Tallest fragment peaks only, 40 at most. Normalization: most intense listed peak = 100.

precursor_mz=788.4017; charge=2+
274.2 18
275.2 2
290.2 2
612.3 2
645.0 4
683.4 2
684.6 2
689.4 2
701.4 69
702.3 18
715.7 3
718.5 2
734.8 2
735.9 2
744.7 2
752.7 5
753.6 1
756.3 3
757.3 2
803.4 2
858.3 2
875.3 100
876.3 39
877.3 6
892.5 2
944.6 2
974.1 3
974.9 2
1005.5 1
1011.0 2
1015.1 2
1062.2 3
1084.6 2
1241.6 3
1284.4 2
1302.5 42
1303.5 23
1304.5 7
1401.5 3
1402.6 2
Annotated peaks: y2 +VR (274.2), y6 (701.4), b8 (875.3), b12 (1302.5), b13 +V (1401.5), y12-17 (1241.6), b8-17 (858.3), b12-18 (1284.4), y6 isotope (702.3), b8 isotope (876.3), b12 isotope (1303.5), b13 isotope (1402.6)
Proposed peptides:
* [Carbamidomethyl]-FLSAGRADPSQDVR (35%)

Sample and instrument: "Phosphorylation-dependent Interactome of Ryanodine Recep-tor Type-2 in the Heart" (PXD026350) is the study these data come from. Taxonomy: Mus musculus. Recorded for this sample: material: heart ventricle lysate. Peptides were produced with trypsin as the protease. Instrument: LTQ Orbitrap Discovery (fragmentation by CID). Low-resolution MS/MS; allow 0.5 m/z on fragment masses.